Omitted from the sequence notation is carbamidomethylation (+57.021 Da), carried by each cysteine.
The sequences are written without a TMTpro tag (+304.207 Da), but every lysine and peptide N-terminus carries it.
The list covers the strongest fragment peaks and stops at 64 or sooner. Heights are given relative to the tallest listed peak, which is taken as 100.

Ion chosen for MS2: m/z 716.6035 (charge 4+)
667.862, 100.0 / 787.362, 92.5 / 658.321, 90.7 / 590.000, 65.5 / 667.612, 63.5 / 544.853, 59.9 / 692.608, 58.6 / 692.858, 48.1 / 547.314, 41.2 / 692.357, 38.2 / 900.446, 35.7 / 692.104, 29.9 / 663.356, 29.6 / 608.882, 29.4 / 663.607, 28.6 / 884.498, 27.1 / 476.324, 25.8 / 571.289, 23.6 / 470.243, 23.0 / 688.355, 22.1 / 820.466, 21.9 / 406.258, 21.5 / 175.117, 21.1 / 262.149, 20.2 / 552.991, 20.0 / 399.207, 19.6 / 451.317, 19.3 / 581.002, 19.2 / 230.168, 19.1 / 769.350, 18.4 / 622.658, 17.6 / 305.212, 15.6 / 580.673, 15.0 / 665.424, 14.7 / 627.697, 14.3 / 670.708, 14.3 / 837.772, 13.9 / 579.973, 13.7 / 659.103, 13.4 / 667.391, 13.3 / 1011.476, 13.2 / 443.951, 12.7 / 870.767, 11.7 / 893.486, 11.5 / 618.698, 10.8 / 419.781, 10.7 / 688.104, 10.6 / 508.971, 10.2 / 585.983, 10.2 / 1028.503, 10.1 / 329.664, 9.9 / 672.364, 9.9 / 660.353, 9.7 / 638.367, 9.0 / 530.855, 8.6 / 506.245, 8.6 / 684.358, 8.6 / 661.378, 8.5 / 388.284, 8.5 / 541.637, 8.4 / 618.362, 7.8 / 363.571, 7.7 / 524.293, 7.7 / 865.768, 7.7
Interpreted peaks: y1+ +R at 175.117 | y2+ +S at 262.149 | y3+ +H at 399.207 | y4+ +A at 470.243 | y5+ +T at 571.289 | y6+ +S at 658.321 | y6++ at 329.664 | y7+ +E at 787.362 | y8+ +L at 900.446 | y9+ +Q at 1028.503 | b1+ +T at 406.258 | b2++ +K at 419.781 | b3++ +L at 476.324 | b4++ +H at 544.853 | b4+++ at 363.571 | b5++ +Q at 608.882 | b6++ +L at 665.424 | b6+++ at 443.951 | y7-H2O+ at 769.350 | y9-NH3+ at 1011.476 | y9-NH3++ at 506.245 | prec-H3PO4++++ at 692.104 | cleaved tag at 305.212 | prec-H3PO4++++ 13C at 692.357 | prec-H3PO4++++ 13C2 at 692.608 | prec-H3PO4++++ 13C3 at 692.858
Matches:
- TKLHQLS(ph)GS(ph)DQLESTAHSR: 0.65
- TKLHQIS(ph)GS(ph)DQLESTAHSR: 0.30
Neutral mass: 2862.385 Da

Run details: The study covers Homo sapiens and Bos taurus. Sample conditions: strain: Expi293; material: cell line tryptic peptides; treatment: pooled quench conditions; extract: phosphopeptide enriched (Zr IMAC); pooled channels: Tris, hydroxylamine, methylamine quench. Protein cleavage by trypsin. Data were collected with HCD fragmentation on Orbitrap Ascend.